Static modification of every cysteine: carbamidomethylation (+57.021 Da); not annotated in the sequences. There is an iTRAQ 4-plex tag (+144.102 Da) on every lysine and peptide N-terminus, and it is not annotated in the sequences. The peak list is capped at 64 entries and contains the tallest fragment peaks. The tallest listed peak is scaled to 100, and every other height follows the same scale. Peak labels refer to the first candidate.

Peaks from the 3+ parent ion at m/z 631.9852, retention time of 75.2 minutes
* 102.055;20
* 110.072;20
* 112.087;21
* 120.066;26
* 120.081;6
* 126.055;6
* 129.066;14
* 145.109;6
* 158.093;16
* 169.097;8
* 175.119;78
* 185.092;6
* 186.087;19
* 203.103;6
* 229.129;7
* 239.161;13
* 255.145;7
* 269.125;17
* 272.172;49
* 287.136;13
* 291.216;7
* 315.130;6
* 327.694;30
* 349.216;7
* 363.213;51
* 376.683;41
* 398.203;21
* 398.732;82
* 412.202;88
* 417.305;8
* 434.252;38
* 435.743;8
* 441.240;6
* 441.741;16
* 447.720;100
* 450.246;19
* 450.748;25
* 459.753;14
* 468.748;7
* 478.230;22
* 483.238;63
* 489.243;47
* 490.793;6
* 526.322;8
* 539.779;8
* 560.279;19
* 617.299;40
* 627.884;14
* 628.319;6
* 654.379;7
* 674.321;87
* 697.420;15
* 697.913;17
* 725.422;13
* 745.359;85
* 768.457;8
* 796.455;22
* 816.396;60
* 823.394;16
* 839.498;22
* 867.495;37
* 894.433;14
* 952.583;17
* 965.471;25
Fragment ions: 175.12 [y1 +R] | 489.24 [y5] | 560.28 [y6 +A] | 617.30 [y7 +G] | 674.32 [y8 +G] | 745.36 [y9 +A] | 816.40 [y10 +A] | 376.68 [b6(2+)] | 823.39 [b7 +A] | 412.20 [b7(2+)] | 894.43 [b8 +A] | 447.72 [b8(2+)] | 965.47 [b9 +A] | 483.24 [b9(2+)] | 539.78 [b10(2+) +L] | 158.09 [y1-17] | 287.14 [y2-17] | 526.32 [b4-98] | 654.38 [b6-98] | 327.69 [b6-98(2+)] | 725.42 [b7-98] | 363.21 [b7-98(2+)] | 796.46 [b8-98] | 398.73 [b8-98(2+)] | 867.50 [b9-98] | 434.25 [b9-98(2+)] | 490.79 [b10-98(2+)] | 129.07 [int AG] | 186.09 [int AGG] | 315.13 [int GGAE] | 102.06 [E immonium] | 112.09 [R-17 immonium] | 145.11 [intact tag]
Hits:
1. RVGS(ph)AGAAALAAGGAGGAER 0.99
Backbone bonds with an ion: 11 of 19 | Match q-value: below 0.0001 | Residues the ladder does not order: R1-G6, G16-E19

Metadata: The sample was taken from Mus musculus. Experimental condition: material: primary astrocytes; extract: singly phosphorylated peptides; fraction: 2. Digestion of the proteins employed trypsin. The peptides were measured on Q Exactive.